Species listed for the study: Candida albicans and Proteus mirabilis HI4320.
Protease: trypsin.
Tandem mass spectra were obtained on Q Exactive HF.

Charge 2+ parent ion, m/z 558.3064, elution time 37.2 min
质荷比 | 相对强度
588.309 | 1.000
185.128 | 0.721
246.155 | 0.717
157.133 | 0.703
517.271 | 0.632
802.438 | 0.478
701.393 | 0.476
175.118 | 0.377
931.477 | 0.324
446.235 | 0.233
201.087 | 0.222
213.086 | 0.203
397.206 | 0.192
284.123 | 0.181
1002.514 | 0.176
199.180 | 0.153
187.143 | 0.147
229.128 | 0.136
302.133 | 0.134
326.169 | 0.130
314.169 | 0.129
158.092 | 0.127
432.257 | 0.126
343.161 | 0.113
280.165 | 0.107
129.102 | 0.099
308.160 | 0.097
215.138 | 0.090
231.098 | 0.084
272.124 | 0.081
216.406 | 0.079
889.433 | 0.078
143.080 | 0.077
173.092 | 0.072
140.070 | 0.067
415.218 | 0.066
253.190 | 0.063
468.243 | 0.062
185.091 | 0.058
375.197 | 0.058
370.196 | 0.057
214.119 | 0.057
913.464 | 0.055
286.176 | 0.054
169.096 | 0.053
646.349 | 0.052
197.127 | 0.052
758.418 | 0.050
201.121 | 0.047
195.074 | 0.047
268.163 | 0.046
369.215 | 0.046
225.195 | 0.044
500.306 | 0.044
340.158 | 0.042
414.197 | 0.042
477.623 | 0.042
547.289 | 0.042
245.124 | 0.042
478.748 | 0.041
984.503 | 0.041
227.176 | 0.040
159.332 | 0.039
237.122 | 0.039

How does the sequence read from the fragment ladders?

The precursor ion (m/z 558.3064, charge 2+) has a neutral mass of 1114.598 Da.

y ions, from the C-terminus, starting at water plus a proton (19.018):
y1 175.118: +156.100 = R
y2 246.155: +71.037 = A
y3 375.197: +129.042 = E
y4 446.235: +71.038 = A
y5 517.271: +71.036 = A
y6 588.309: +71.038 = A
y7 701.393: +113.084 = L/I
y8 802.438: +101.045 = T
y9 931.477: +129.039 = E
y10 1002.514: +71.037 = A
Remaining mass between the last y ion and MH+: 113.09 = L/I

b ladder, starting at 1.007 for a proton, read from the N-terminus:
b2 185.128: +184.121 = possibly A + L/I
b3 314.169: +129.041 = E
b4 415.218: +101.049 = T

For the matched peptide, LAETLAAAEAR, the calculated mass is 1114.598 Da. The mass differences alone cannot distinguish L from I.

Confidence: 99%
Peak labels:
* 143.080 = int AA
* 157.133 = a(2)+
* 158.092 = y(1)-NH3+
* 173.092 = int AE-CO
* 175.118 = y(1)+
* 185.128 = b(2)+
* 187.143 = int TL-CO
* 197.127 = int TL-H2O
* 201.087 = int AE
* 213.086 = int ET-H2O
* 214.119 = int AAA
* 215.138 = int TL
* 229.128 = y(2)-NH3+
* 231.098 = int ET
* 246.155 = y(2)+
* 272.124 = int AAE
* 284.123 = int AET-H2O
* 286.176 = a(3)+
* 302.133 = int AET
* 314.169 = b(3)+
* 343.161 = int AAAE
* 375.197 = y(3)+
* 397.206 = b(4)-H2O+
* 415.218 = b(4)+
* 446.235 = y(4)+
* 517.271 = y(5)+
* 588.309 = y(6)+
* 701.393 = y(7)+
* 802.438 = y(8)+
* 913.464 = y(9)-H2O+
* 931.477 = y(9)+
* 984.503 = y(10)-H2O+
* 1002.514 = y(10)+